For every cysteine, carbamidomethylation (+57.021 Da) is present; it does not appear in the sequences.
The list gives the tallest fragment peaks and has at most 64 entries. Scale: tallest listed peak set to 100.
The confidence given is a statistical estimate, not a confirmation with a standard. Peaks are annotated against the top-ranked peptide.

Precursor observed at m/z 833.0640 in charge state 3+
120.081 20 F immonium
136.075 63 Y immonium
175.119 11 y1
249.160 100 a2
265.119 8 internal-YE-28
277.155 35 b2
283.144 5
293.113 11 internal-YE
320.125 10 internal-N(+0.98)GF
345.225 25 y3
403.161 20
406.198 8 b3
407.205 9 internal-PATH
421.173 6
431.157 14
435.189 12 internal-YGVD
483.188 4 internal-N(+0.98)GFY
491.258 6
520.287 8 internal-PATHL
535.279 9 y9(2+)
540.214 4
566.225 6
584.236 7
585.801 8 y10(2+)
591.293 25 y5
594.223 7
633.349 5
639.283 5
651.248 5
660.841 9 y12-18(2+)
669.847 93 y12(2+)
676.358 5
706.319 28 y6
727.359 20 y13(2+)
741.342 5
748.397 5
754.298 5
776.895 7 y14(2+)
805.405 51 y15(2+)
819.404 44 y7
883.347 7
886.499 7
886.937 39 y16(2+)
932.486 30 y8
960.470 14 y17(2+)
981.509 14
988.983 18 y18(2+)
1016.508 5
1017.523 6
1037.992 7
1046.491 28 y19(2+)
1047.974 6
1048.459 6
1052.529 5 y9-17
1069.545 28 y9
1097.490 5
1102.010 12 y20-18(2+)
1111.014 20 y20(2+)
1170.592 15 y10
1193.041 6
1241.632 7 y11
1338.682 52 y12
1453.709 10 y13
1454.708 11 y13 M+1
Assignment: LYEN(+0.98)GFYGVDPATHLIDMDAVR (very high)
Error: +2.8 ppm | Bonds covered: 18 of 21 | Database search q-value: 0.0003 | Observed mass: 2496.170 Da | Order not shown by the fragments: L1-Y2, M18-D19, A20-V21

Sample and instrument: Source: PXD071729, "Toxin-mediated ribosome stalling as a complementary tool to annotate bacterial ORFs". organism=Mycobacterium tuberculosis H37Rv. The digestion used trypsin. The measurements were made on Orbitrap Eclipse.